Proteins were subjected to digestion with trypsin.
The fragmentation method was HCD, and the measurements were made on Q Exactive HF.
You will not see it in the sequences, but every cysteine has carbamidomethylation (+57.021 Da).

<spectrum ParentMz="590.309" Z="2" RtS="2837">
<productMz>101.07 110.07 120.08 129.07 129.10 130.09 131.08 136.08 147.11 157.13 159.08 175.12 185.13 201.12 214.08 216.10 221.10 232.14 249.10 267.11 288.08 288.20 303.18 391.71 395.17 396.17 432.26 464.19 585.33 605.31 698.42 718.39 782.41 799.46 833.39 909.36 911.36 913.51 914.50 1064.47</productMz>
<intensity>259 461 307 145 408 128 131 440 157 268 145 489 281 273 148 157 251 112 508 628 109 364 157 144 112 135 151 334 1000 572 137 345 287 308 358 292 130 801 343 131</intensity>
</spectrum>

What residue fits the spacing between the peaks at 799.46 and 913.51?
Observed 114.05, residue mass 114.04, matched to asparagine (N).

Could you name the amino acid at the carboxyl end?
That is arginine (R).

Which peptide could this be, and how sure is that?
- EHNTIPAELR (prob. 0.99)

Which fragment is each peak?
175.12 is y1 | 288.20 is y2 | 585.33 is y5 | 698.42 is y6 | 799.46 is y7 | 913.51 is y8 | 267.11 is b2 | 249.10 is b2-H2O | 464.19 is b4-H2O | 216.10 is internal-NT | 110.07 is imm H

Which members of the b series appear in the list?
b2.

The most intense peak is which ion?
At m/z 585.33 the ion is y5, which denotes the last 5 residues (PAELR), charge 1+.

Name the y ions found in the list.
y1, y2, y5, y6, y7 and y8.

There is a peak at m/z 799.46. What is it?
The ion y7 gives the peak at m/z 799.46; it corresponds to the last 7 residues (TIPAELR), charge 1+.